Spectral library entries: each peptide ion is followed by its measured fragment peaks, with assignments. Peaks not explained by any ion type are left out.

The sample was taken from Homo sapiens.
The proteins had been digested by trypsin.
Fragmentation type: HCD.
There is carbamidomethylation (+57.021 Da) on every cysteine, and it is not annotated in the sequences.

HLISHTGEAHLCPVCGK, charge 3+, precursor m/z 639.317
110.072	100	imm(H)
129.103	4	y1-H2O
204.135	7	y2
223.156	28	a2
251.150	34	b2
346.224	5	b3-H2O
364.165	12	y3
364.235	5	b3
521.253	5	y9(2+)
542.272	12	b10(2+)
560.287	14	y5
633.312	7	prec-H2O(3+)
664.807	4	y12(2+)
678.829	4	b12(2+)
720.317	12	y6
733.339	7	y13(2+)
776.853	12	y14(2+)
833.397	36	y7
889.941	9	y16(2+)
946.475	7	b9
1227.563	3	y11
Posterior probability: 0.99

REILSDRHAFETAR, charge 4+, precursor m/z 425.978
120.081	70	imm(F)
158.093	10	y1-NH3
175.119	27	y1
191.118	13	b3-H2O(2+)
219.113	5	int. AF
229.129	5	y2-NH3
246.156	16	y2
286.151	35	b2
312.162	8	y5(2+)
330.179	5	y3-NH3
336.517	26	b8(3+)
347.204	77	y3
359.168	6	int. SDR
360.197	11	b9(3+)
371.240	29	a3
399.235	80	b3
409.220	3	b10(3+)
421.474	20	prec-H2O(4+)
421.723	20	prec-NH3(4+)
435.743	35	b7(2+)
452.234	10	b11(3+)
458.236	25	y4-H2O
476.246	100	y4
485.748	5	y8-NH3(2+)
494.259	14	y8(2+)
495.761	14	b8-NH3(2+)
504.272	75	b8(2+)
512.319	12	b4
530.789	5	b9-H2O(2+)
531.278	5	b9-NH3(2+)
539.791	82	b9(2+)
551.774	13	y9(2+)
586.285	18	y10-H2O(2+)
586.779	11	y10-NH3(2+)
595.289	78	y10(2+)
613.325	18	b10(2+)
623.316	42	y5
651.829	10	y11(2+)
652.334	10	y11(2+) iso1
677.851	6	b11(2+)
678.354	7	b11(2+) iso1
694.351	10	y6
714.378	18	b6
831.410	6	y7
853.456	3	b7-NH3
Posterior probability: 0.99

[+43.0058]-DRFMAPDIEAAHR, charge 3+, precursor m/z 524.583
102.055	14	imm(E)
110.071	11	imm(H)
115.086	4	int. AA-CO
120.081	8	imm(F)
143.081	5	int. AA
156.592	4	y2(2+)
175.118	21	y1
185.092	7	int. PD-CO
192.111	5	y3(2+)
201.123	37	int. DI-CO
213.086	43	int. PD
215.139	5	int. IE-CO
227.629	5	y4(2+)
229.118	10	int. DI
243.133	6	int. IE
283.145	16	y5-H2O(2+)
284.124	6	int. APD
292.149	4	y5(2+)
297.128	13	b4(2+)
312.177	13	y2
326.170	6	int. PDI
332.647	7	b5(2+)
348.692	7	y6(2+)
383.214	26	y3
454.251	69	y4
454.733	15	y8(2+)
565.284	12	y5-H2O
583.293	78	y5
593.248	24	b4
636.291	21	a5
664.286	70	b5
696.377	27	y6
811.404	23	y7
876.366	100	b7
908.459	18	y8
989.449	14	b8
1118.497	3	b9
Posterior probability: 0.99

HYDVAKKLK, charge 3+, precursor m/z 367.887
110.072	63	imm(H)
129.103	100	y1-H2O
130.088	16	y1-NH3
136.077	11	imm(Y)
147.114	5	y1
260.199	9	y2
273.137	13	a2
301.132	33	b2
343.754	15	y6(2+)
361.886	11	prec-H2O(3+)
362.216	48	prec-NH3(3+)
370.286	12	y3-H2O
388.293	12	y3
398.147	54	b3-H2O
416.158	70	b3
421.727	8	b7(2+)
478.273	10	b8(2+)
482.796	10	y8(2+)
515.227	41	b4
516.392	31	y4
587.432	13	y5
Posterior probability: 0.99